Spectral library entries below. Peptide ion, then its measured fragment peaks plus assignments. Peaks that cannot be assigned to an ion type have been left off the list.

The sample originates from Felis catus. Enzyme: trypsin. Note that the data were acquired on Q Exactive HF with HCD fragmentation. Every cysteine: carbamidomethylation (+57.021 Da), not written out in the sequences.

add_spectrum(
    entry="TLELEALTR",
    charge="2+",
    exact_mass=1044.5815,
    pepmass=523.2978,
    m_z=[74.06, 84.04, 86.10, 102.05, 175.12, 187.14, 197.13, 215.14, 225.12, 243.13, 326.17, 344.18, 354.16, 372.17, 389.25, 460.29, 571.31, 589.33, 702.41, 813.44, 831.45],
    rel=[79, 83, 1000, 157, 239, 354, 462, 303, 21, 37, 209, 34, 39, 27, 79, 369, 43, 372, 439, 37, 416],
    annotation=["a1", "immonium E-H2O", "immonium L/I", "immonium E", "y1", "a2", "b2-H2O", "b2", "internal-LE-H2O", "internal-LE", "b3-H2O", "b3", "internal-ELE-H2O", "internal-ELE", "y3", "y4", "y5-H2O", "y5", "y6", "y7-H2O", "y7"]
)
Confidence in the match: fairly confident, 95%

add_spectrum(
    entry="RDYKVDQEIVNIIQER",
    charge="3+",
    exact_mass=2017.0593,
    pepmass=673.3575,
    m_z=[101.07, 136.08, 175.12, 272.13, 322.68, 415.20, 432.22, 435.20, 517.74, 545.30, 563.29, 658.39, 662.35, 772.43, 777.39, 871.50, 984.58, 1034.48],
    rel=[658, 327, 964, 146, 136, 136, 175, 388, 264, 543, 364, 371, 171, 1000, 381, 859, 404, 141],
    annotation=["immonium Q", "immonium Y", "y1", "b2", "b5-H2O++", "y3-NH3", "y3", "b3", "b8++", "y4", "b4", "y5", "b5", "y6", "b6", "y7", "y8", "b8"]
)
Confidence in the match: confident, 99%